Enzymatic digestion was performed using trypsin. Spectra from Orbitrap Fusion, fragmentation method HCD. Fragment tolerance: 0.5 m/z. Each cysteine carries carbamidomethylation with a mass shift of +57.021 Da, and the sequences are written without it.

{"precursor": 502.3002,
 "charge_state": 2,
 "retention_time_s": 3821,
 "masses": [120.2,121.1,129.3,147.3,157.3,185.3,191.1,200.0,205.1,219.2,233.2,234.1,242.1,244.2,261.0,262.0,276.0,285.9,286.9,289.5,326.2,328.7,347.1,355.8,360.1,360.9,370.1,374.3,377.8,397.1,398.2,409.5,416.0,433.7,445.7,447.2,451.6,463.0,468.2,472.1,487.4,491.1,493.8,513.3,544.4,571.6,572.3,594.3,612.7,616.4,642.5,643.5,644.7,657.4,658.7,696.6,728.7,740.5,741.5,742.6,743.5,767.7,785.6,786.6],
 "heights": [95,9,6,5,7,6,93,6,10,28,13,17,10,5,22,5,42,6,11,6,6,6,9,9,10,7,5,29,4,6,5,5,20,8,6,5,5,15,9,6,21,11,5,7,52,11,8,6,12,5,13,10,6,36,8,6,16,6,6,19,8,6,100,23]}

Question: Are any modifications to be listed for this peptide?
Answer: No modification to report.

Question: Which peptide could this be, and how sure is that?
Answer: AFGALGIGGLK
Posterior probability: 0.99

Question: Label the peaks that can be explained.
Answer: 120.2 immonium F; 191.1 a2; 219.2 b2; 244.2 y5++; 276.0 b3; 347.1 b4; 374.3 y4; 487.4 y5; 544.4 y6; 657.4 y7; 785.6 y9; 786.6 y9 M+1

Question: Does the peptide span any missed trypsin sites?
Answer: It has none.

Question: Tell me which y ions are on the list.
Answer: y4, y5, y6, y7 and y9.

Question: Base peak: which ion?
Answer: mz=785.6; ion=y9; description=the last 9 residues (GALGIGGLK), charge 1+

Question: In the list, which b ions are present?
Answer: b2, b3 and b4.